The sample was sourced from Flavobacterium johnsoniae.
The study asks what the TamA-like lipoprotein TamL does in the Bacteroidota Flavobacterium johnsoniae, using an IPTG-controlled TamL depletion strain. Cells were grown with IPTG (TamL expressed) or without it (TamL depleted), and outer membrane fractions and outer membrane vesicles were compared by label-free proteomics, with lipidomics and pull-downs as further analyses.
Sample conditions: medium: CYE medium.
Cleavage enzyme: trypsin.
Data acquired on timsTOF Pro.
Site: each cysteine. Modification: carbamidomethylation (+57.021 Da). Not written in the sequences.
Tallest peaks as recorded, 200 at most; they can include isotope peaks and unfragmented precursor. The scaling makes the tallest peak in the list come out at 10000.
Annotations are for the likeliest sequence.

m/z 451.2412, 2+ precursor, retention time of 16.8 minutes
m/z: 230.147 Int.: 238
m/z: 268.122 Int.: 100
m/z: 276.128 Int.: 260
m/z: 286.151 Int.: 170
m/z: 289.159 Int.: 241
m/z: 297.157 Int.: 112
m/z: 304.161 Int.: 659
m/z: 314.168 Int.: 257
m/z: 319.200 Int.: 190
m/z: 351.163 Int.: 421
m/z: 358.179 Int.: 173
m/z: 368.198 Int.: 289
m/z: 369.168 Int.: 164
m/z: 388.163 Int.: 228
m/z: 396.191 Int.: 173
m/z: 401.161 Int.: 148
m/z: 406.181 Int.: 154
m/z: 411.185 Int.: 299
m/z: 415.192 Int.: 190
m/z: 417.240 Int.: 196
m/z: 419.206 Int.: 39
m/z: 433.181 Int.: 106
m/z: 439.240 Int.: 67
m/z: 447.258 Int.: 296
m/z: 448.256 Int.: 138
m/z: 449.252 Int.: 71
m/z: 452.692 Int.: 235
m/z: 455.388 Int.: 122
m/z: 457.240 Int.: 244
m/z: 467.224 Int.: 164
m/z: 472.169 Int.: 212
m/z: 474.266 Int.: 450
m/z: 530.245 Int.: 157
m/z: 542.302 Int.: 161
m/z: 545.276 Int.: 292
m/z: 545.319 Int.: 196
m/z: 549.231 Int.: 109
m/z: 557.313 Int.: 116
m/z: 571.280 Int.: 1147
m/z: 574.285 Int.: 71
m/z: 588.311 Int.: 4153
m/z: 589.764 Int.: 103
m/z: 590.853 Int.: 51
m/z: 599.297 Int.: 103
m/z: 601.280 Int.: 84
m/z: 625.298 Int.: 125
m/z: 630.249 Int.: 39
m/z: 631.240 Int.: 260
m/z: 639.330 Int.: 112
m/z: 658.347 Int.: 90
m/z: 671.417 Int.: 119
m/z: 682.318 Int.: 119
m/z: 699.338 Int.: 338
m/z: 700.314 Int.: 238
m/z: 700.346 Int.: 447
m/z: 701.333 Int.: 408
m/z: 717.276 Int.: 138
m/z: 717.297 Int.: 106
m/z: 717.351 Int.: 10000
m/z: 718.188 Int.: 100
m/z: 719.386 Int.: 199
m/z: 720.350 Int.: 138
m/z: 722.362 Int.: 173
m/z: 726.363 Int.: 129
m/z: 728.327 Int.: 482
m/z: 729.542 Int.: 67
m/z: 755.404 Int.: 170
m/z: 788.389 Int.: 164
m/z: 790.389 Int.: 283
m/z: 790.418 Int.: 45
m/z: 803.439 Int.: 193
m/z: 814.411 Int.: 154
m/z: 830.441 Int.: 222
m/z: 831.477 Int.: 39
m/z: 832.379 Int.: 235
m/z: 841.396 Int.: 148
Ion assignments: 304.16 -> y2+ +ER, 417.24 -> y3+ +L, 474.27 -> y4+ +G, 588.31 -> y5+ +N, 717.35 -> y6+ +E, 830.44 -> y7+ +I, 314.17 -> b3+ +AIE, 286.15 -> y2-H2O+, 457.24 -> y4-NH3+, 571.28 -> y5-NH3+, 699.34 -> y6-H2O+, 700.31 -> y6-NH3+, 411.19 -> b4-NH3+, 467.22 -> b5-H2O+
Peptide: AIENGLER, secure
Chemical formula: C37H64N12O14
Theoretical neutral mass: 900.4665 Da
Precursor mass error: +1.5 ppm
Bond coverage: 6 of 7
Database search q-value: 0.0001
Protein: Hypothetical lipoprotein (Fjoh_2993, A5FFK2)
Residues: 82-89
Organism: Flavobacterium johnsoniae